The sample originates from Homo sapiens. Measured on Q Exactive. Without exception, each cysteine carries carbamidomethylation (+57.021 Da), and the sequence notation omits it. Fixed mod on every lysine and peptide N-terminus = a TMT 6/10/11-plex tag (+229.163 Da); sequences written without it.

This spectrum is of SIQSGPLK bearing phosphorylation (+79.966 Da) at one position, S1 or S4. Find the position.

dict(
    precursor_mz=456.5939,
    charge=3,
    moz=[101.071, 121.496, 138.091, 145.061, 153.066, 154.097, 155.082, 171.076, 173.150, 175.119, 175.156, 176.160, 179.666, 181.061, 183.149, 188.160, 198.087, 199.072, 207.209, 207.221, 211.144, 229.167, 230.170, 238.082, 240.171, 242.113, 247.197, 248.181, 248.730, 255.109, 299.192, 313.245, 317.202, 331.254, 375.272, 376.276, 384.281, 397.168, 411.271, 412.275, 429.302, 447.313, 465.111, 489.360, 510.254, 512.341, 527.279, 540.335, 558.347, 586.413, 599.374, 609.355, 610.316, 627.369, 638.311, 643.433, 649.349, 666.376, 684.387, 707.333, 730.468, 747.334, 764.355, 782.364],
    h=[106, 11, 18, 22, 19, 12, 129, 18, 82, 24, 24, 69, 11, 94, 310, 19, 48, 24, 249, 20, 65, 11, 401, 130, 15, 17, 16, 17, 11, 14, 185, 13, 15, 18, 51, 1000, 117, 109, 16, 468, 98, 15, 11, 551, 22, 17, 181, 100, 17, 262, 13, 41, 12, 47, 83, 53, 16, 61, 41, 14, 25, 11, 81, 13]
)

Compatible with b1 at 397.168, b3 at 638.311 and y5 at 730.468: S1. Not compatible: S4. S1 carries the modification: S[Phospho]IQSGPLK.

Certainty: 0.99
Explained peaks:
ion	m/z
y1	376.276
y2	489.360
y3	586.413
y4	643.433
y5	730.468
b1	397.168
b2	510.254
b3	638.311
b5	782.364
b2-H3PO4	412.275
b3-H3PO4	540.335
b4-H3PO4	627.369
b4-H2O	707.333
b5-H3PO4	684.387
b5-H2O	764.355
a3	610.316
internal-SG	145.061
internal-GP	155.082
internal-PL-CO	183.149
internal-PL	211.144
internal-SGP	242.113
immonium Q	101.071
cleaved tag	230.170